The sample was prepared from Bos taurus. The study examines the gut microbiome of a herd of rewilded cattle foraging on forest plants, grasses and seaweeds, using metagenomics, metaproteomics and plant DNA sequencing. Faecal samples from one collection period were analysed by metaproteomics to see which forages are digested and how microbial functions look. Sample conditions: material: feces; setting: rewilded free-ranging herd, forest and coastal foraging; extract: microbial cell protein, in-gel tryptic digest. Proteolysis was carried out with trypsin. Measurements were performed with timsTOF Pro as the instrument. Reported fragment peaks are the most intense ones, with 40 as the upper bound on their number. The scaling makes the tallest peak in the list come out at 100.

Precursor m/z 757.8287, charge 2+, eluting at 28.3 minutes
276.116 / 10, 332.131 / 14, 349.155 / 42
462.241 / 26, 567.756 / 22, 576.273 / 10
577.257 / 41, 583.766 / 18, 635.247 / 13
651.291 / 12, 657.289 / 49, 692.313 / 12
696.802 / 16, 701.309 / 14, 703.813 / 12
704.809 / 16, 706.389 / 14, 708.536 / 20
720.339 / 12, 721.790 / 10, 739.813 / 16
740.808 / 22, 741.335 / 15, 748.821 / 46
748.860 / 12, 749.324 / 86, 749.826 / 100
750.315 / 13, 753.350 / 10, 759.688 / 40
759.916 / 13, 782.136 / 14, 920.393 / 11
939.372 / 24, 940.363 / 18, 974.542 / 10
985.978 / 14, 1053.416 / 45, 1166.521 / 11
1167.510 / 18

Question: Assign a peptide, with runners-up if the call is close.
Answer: NSFLNGSW[+31.9898]GSEER
Confidence: 90%

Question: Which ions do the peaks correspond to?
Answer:
b3: 349.155
b4: 462.241
b5: 576.273
y5: 577.257
y10 2+: 583.766
y11 2+: 657.289
b7: 720.339
p-H2O 2+: 748.821
p-NH3 2+: 749.324
p-NH3 2+ 13C: 749.826
b8-H2O: 920.393
y8: 939.372
y9: 1053.416
y10: 1166.521

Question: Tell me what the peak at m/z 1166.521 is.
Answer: The annotation at m/z 1166.521 is y10, which stands for the last 10 residues (LNGSWGSEER), charge 1+.

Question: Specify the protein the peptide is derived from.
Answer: Galectin-4 (LGALS4, Q3T0D6), residues 258 to 270; number of other genes with the same peptide: 1.

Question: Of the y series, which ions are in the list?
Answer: y5, y8, y9, y10 and y11.

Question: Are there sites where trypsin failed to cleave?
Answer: It has none.